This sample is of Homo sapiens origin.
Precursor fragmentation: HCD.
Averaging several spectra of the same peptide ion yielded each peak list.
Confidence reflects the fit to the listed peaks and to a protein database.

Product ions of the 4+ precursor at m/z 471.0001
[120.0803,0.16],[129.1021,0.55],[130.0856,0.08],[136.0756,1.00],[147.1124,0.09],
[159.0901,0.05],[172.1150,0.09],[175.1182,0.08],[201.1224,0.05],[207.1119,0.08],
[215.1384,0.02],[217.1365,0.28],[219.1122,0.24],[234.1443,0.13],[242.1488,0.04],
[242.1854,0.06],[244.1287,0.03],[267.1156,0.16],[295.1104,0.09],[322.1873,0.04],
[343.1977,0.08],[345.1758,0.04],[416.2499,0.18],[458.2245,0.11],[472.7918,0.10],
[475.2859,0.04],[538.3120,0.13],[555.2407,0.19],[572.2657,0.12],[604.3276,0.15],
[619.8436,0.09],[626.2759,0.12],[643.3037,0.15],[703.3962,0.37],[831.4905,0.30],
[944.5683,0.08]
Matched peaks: 129.1021 -> y1-18 | 130.0856 -> y1-17 | 136.0756 -> imm Y | 147.1124 -> y1 | 234.1443 -> y2 | 242.1488 -> LQ internal | 242.1854 -> IK internal | 244.1287 -> b2 | 267.1156 -> YM-28 internal | 295.1104 -> YM internal | 343.1977 -> b3 | 345.1758 -> y3-17 | 416.2499 -> y7(2+) | 458.2245 -> b4 | 472.7918 -> y8(2+) | 475.2859 -> y4 | 538.3120 -> y9(2+) | 555.2407 -> b5-17 | 572.2657 -> b5 | 604.3276 -> y5 | 619.8436 -> y10(2+) | 626.2759 -> b6-17 | 643.3037 -> b6 | 703.3962 -> y6 | 831.4905 -> y7 | 944.5683 -> y8
Peptide call: KDVDNAYMIKVELQSK (prob. 99%)
PTMs: none
Molecular formula: C82H137N21O27S
Theoretical neutral mass: 1879.9713 Da
Share of listed intensity explained: 80%
Bond coverage: 13 of 15
Source protein: Keratin, type II cytoskeletal 2 epidermal (KRT2, P35908)
Taxon: Homo sapiens